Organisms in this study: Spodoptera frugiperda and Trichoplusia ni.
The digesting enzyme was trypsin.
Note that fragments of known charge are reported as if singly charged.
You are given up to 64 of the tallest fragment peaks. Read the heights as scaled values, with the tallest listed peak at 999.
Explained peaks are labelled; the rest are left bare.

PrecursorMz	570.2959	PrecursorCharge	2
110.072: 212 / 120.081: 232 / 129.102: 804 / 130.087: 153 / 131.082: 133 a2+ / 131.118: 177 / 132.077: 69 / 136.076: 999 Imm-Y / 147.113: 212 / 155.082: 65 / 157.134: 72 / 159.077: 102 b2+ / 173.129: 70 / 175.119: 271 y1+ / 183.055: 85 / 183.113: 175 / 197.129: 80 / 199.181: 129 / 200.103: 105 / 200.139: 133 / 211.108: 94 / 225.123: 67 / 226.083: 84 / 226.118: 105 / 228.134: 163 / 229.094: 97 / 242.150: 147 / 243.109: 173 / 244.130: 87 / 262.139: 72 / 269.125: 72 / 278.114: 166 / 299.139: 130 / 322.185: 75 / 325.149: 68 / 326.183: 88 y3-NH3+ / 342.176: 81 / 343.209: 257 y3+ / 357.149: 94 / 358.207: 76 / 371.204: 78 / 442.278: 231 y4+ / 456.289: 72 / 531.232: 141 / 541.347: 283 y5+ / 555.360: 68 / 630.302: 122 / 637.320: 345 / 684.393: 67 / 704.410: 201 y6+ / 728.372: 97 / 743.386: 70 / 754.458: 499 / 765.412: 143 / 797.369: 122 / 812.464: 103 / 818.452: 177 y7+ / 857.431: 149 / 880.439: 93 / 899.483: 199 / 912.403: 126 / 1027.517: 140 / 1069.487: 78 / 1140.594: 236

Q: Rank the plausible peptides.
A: SAYNYVVPAR, probability 99%

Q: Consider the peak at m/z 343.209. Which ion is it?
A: The ion at m/z 343.209 is y3+, corresponding to the last 3 residues (PAR), charge 1+.

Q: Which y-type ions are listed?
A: y1, y3, y4, y5, y6 and y7.